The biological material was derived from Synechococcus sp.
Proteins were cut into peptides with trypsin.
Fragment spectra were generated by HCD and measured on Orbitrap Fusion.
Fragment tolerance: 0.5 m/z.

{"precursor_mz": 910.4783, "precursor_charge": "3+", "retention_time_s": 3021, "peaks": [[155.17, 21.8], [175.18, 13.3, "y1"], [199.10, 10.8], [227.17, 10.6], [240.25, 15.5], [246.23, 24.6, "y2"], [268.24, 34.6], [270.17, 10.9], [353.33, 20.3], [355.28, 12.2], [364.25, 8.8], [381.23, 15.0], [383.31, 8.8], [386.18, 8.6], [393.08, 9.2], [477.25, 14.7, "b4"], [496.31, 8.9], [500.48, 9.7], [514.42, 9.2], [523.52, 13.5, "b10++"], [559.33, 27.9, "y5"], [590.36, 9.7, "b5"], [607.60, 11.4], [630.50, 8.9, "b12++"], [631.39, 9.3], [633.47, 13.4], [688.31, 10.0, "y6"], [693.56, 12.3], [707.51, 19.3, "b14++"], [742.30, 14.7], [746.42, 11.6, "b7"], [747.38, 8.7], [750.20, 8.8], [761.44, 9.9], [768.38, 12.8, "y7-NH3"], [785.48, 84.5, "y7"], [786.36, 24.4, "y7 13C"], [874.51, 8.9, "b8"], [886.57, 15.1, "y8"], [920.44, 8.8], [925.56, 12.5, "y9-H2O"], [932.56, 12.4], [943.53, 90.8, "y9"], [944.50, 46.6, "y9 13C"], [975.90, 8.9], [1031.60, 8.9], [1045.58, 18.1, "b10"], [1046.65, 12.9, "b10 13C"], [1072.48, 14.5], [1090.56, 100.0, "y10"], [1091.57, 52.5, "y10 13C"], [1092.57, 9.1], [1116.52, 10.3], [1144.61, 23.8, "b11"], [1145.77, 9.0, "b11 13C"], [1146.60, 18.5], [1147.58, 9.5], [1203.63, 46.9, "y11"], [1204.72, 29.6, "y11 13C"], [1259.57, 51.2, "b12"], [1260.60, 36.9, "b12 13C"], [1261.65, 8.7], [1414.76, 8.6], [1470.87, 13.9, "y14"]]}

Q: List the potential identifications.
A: LPEHIGVQGNVDPGLLFGTPEAIEAR
Confidence: secure, 99%
Also possible: -